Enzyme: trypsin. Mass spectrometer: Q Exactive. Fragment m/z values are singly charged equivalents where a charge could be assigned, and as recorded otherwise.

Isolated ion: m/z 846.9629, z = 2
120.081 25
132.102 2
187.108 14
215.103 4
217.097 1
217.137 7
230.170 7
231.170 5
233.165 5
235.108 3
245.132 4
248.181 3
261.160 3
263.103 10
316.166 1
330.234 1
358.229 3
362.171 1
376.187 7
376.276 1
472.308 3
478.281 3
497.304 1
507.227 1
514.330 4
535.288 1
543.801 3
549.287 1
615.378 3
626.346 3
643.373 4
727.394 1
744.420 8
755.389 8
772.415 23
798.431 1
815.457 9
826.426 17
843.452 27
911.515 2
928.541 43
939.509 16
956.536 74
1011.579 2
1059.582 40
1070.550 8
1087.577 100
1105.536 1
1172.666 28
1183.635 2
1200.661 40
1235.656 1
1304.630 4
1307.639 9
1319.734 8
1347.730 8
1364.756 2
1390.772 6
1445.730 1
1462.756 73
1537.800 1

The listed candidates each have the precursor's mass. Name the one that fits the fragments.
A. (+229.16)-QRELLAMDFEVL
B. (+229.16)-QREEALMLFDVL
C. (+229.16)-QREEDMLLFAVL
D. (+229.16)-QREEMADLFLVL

Candidate B. Matched b and y ions stand at 6 for A, 12 for B, 7 for C and 7 for D.

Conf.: 99%
Annotated peaks: 120.081: imm(F), 132.102: y(1), 187.108: internal DV-CO, 215.103: internal DV, 217.137: internal LM-CO, 230.170: intact tag, 231.170: y(2), 233.165: internal LF-CO, 235.108: internal FD-CO, 245.132: internal LM, 261.160: internal LF, 263.103: internal FD, 330.234: a(1), 358.229: b(1), 362.171: internal FDV, 376.187: internal LFD, 497.304: b(2)-NH3, 507.227: internal MLFD, 514.330: b(2), 535.288: b(7)-H2O++, 615.378: a(3), 626.346: b(3)-NH3, 643.373: b(3), 744.420: a(4), 755.389: b(4)-NH3, 772.415: b(4), 815.457: a(5), 826.426: b(5)-NH3, 843.452: b(5), 928.541: a(6), 939.509: b(6)-NH3, 956.536: b(6), 1059.582: a(7), 1070.550: b(7)-NH3, 1087.577: b(7), 1172.666: a(8), 1183.635: b(8)-NH3, 1200.661: b(8), 1319.734: a(9), 1347.730: b(9), 1445.730: b(10)-NH3, 1462.756: b(10)